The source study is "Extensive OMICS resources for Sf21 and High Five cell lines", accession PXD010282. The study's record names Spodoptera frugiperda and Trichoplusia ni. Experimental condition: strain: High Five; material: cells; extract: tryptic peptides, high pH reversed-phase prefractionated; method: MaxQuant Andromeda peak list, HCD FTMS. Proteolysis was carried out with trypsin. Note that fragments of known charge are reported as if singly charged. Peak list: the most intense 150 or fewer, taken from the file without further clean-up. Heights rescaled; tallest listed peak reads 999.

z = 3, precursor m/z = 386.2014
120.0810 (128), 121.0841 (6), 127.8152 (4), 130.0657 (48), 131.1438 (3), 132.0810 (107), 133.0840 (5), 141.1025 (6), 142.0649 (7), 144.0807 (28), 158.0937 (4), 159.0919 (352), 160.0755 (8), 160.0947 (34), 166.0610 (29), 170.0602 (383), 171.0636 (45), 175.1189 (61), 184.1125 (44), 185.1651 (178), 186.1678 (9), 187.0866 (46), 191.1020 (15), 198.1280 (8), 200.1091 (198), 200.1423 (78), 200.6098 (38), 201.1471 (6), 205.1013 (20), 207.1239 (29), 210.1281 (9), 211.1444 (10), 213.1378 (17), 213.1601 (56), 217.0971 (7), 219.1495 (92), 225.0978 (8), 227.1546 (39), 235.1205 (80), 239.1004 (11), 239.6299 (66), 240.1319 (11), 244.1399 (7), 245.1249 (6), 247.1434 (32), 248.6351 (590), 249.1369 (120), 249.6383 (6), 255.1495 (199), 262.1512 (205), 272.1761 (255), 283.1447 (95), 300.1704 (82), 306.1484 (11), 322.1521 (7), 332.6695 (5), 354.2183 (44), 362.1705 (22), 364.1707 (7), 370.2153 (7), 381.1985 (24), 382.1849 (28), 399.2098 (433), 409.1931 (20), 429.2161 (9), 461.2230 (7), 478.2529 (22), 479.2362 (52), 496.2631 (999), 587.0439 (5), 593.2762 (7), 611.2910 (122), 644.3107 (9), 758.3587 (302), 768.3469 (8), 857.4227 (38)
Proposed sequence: WLVFDPHSR
Match probability: 99%
Mods: none
Monoisotopic mass: 1155.5825 Da
Cleavages seen: 7 of 8
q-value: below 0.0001
Source protein: Echinoderm microtubule-associated protein-like 2 isoform X1 (LOC113495774, A0A7E5VQQ3)
Position in protein: 674-682
Taxon: Trichoplusia ni
Order not shown by the fragments: W1-L2
Peak annotations: 120.0810 [Imm-F]; 121.0841 [Imm-F iso1]; 158.0937 [y1-NH3]; 159.0919 [Imm-W]; 160.0947 [Imm-W iso1]; 175.1189 [y1]; 185.1651 [int(LV-CO)]; 186.1678 [int(LV-CO) iso1]; 191.1020 [y3-H2O++]; 200.1091 [y3++]; 200.6098 [y3++ iso1]; 207.1239 [int(PH-CO)]; 213.1601 [int(LV)]; 219.1495 [int(VF-CO)]; 225.0978 [int(HS)]; 235.1205 [int(PH)]; 239.6299 [y4-H2O++]; 240.1319 [y4-H2O++ iso1]; 244.1399 [y2-H2O]; 245.1249 [y2-NH3]; 247.1434 [int(VF)]; 248.6351 [y4++]; 249.1369 [y4++ iso1]; 249.6383 [y4++ iso2]; 262.1512 [y2]; 272.1761 [a2]; 300.1704 [b2]; 306.1484 [y5++]; 322.1521 [int(PHS)]; 362.1705 [int(VFD)]; 381.1985 [y3-H2O]; 382.1849 [y3-NH3]; 399.2098 [y3]; 429.2161 [y7++]; 478.2529 [y4-H2O]; 479.2362 [y4-NH3]; 496.2631 [y4]; 593.2762 [y5-H2O]; 611.2910 [y5]; 758.3587 [y6]; 857.4227 [y7]